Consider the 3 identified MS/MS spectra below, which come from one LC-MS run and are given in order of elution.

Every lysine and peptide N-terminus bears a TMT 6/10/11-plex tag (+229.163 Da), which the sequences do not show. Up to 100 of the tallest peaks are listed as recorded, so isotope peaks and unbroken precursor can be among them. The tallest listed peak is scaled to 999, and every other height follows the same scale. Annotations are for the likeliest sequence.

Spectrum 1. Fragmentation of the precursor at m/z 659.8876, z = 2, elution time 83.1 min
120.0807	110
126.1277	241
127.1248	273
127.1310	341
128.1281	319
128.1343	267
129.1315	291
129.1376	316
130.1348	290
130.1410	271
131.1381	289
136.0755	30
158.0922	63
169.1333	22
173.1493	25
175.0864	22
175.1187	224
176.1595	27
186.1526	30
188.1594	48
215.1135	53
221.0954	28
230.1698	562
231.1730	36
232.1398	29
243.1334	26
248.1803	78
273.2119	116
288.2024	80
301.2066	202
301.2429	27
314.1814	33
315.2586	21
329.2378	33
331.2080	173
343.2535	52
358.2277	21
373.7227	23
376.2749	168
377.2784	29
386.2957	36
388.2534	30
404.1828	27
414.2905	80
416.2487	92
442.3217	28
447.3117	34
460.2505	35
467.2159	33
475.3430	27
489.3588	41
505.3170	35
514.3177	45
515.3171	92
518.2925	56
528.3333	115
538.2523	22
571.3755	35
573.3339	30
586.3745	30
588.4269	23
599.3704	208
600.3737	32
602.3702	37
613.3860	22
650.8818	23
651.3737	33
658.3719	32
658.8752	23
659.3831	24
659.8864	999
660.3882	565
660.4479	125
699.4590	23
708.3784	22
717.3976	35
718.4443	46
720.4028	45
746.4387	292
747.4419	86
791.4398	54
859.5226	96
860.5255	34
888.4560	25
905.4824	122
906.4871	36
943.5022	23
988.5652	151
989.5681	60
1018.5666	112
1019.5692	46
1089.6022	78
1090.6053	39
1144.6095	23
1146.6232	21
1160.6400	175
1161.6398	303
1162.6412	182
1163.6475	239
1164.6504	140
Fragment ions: 175.12 = y(1) +R, 232.14 = y(2) +G, 331.21 = y(3) +V, 460.25 = y(4) +E, 573.33 = y(5) +I, 720.40 = y(6) +F, 791.44 = y(7) +A, 905.48 = y(8) +N, 1018.57 = y(9) +I, 301.21 = b(1) +A, 414.29 = b(2) +I, 528.33 = b(3) +N, 599.37 = b(4) +A, 746.44 = b(5) +F, 859.52 = b(6) +I, 988.57 = b(7) +E, 158.09 = y(1)-NH3, 215.11 = y(2)-NH3, 314.18 = y(3)-NH3, 888.46 = y(8)-NH3, 273.21 = a(1), 386.30 = a(2), 571.38 = a(4), 718.44 = a(5), 650.88 = prec-H2O²⁺, 651.37 = prec-NH3²⁺, 659.89 = prec²⁺, 243.13 = int(IE), 120.08 = imm F, 230.17 = tag ion, 126.13 = reporter ion, 127.12 = reporter ion, 127.13 = reporter ion, 128.13 = reporter ion, 128.13 = reporter ion, 129.13 = reporter ion, 129.14 = reporter ion, 130.13 = reporter ion, 130.14 = reporter ion, 131.14 = reporter ion, 231.17 = tag ion iso1, 600.37 = b(4) iso1, 660.39 = prec²⁺ iso1, 747.44 = b(5) iso1, 860.53 = b(6) iso1, 906.49 = y(8) iso1, 989.57 = b(7) iso1, 1019.57 = y(9) iso1
Shortlist:
1) AINAFIEVGR - 0.99
Error: -0.1 ppm; Bonds covered: 9 of 9

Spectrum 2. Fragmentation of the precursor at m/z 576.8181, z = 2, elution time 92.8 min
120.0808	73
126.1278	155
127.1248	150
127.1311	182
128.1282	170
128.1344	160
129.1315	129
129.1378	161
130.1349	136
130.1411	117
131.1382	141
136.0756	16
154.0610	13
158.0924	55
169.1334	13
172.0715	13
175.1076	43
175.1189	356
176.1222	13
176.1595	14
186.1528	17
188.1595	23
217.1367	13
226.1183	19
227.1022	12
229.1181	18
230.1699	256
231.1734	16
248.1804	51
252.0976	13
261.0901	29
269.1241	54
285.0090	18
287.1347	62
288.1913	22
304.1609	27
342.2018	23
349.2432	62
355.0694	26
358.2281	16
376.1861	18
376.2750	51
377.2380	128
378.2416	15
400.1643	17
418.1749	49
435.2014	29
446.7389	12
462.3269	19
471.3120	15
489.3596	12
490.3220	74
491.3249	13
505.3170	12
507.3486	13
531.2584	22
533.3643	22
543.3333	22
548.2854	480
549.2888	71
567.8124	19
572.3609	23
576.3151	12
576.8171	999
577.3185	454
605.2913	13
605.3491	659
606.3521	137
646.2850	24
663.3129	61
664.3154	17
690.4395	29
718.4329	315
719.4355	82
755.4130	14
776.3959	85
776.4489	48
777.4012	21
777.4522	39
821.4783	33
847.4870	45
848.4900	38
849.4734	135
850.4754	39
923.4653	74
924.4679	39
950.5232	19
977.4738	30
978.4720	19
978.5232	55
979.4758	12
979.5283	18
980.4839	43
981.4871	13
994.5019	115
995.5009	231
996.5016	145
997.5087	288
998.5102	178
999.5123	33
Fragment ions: 175.12 = y(1) +R, 304.16 = y(2) +E, 435.20 = y(3) +M, 548.29 = y(4) +L, 663.31 = y(5) +D, 776.40 = y(6) +L, 377.24 = b(1) +F, 490.32 = b(2) +L, 605.35 = b(3) +D, 718.43 = b(4) +L, 849.47 = b(5) +M, 978.52 = b(6) +E, 158.09 = y(1)-NH3, 287.13 = y(2)-NH3, 418.17 = y(3)-NH3, 531.26 = y(4)-NH3, 646.29 = y(5)-NH3, 349.24 = a(1), 462.33 = a(2), 690.44 = a(4), 821.48 = a(5), 950.52 = a(6), 567.81 = prec-H2O²⁺, 576.82 = prec²⁺, 229.12 = int(LD), 261.09 = int(ME), 342.20 = int(LDL), 120.08 = imm F, 230.17 = tag ion, 126.13 = reporter ion, 127.12 = reporter ion, 127.13 = reporter ion, 128.13 = reporter ion, 128.13 = reporter ion, 129.13 = reporter ion, 129.14 = reporter ion, 130.13 = reporter ion, 130.14 = reporter ion, 131.14 = reporter ion, 176.12 = y(1) iso1, 231.17 = tag ion iso1, 378.24 = b(1) iso1, 491.32 = b(2) iso1, 549.29 = y(4) iso1, 577.32 = prec²⁺ iso1, 606.35 = b(3) iso1, 664.32 = y(5) iso1, 719.44 = b(4) iso1, 777.40 = y(6) iso1, 850.48 = b(5) iso1, 979.53 = b(6) iso1
Shortlist:
1) FLDLMER - 0.99
Error: +0.4 ppm; Bonds covered: 6 of 6

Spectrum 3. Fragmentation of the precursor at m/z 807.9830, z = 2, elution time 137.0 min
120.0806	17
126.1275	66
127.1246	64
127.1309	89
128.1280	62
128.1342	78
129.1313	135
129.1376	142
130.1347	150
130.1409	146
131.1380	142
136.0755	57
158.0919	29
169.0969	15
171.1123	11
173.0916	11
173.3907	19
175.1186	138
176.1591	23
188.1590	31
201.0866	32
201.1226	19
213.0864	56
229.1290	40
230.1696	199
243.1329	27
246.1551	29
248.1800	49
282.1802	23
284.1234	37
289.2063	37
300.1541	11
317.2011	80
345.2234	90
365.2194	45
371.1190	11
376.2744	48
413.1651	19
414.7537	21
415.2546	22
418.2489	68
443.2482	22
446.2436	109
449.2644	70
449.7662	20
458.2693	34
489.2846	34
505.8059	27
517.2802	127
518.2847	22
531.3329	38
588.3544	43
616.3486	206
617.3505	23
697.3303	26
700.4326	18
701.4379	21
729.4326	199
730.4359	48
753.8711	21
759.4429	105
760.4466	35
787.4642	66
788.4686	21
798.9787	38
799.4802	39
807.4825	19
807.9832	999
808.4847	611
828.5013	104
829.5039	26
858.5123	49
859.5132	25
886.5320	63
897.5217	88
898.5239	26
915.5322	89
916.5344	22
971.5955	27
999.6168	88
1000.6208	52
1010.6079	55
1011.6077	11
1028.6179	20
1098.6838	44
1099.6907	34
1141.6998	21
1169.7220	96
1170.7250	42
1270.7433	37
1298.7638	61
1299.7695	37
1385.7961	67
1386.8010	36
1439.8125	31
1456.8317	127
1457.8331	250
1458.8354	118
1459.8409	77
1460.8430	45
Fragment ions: 175.12 = y(1) +R, 246.16 = y(2) +A, 345.22 = y(3) +V, 700.43 = y(6) +LLE, 787.46 = y(7) +S, 886.53 = y(8) +V, 999.62 = y(9) +L, 1098.68 = y(10) +V, 1169.72 = y(11) +A, 1298.76 = y(12) +E, 317.20 = b(1) +S, 446.24 = b(2) +E, 517.28 = b(3) +A, 616.35 = b(4) +V, 729.43 = b(5) +L, 828.50 = b(6) +V, 915.53 = b(7) +S, 1028.62 = b(8) +L, 1141.70 = b(9) +L, 1270.74 = b(10) +E, 158.09 = y(1)-NH3, 229.13 = y(2)-NH3, 897.52 = b(7)-H2O, 1010.61 = b(8)-H2O, 289.21 = a(1), 418.25 = a(2), 489.28 = a(3), 588.35 = a(4), 701.44 = a(5), 1000.62 = a(8), 798.98 = prec-H2O²⁺, 807.98 = prec²⁺, 171.11 = int(AV), 173.09 = int(EA-CO), 201.09 = int(EA), 201.12 = int(SL), 243.13 = int(LE), 300.15 = int(EAV), 443.25 = int(SLLE), 230.17 = tag ion, 126.13 = reporter ion, 127.12 = reporter ion, 127.13 = reporter ion, 128.13 = reporter ion, 128.13 = reporter ion, 129.13 = reporter ion, 129.14 = reporter ion, 130.13 = reporter ion, 130.14 = reporter ion, 131.14 = reporter ion, 518.28 = b(3) iso1, 617.35 = b(4) iso1, 730.44 = b(5) iso1, 788.47 = y(7) iso1, 799.48 = prec-H2O²⁺ iso1, 808.48 = prec²⁺ iso1, 829.50 = b(6) iso1, 898.52 = b(7)-H2O iso1, 916.53 = b(7) iso1, 1011.61 = b(8)-H2O iso1, 1099.69 = y(10) iso1, 1170.73 = y(11) iso1, 1299.77 = y(12) iso1
Shortlist:
1) SEAVLVSLLEVAR - 0.99
Error: -2.5 ppm; Bonds covered: 12 of 12

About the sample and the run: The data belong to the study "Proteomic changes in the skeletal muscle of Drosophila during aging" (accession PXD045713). Organism: Drosophila melanogaster. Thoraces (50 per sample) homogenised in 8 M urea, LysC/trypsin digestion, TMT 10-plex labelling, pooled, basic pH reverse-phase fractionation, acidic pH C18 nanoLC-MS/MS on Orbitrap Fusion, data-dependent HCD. The sample: run type: fraction series; strain: w1118; material: thorax (skeletal muscle), male; mixed conditions: age 1 week and 8 weeks; fraction: 2. Proteins were proteolysed with trypsin. Acquisition details: instrument Orbitrap Fusion, fragmentation HCD.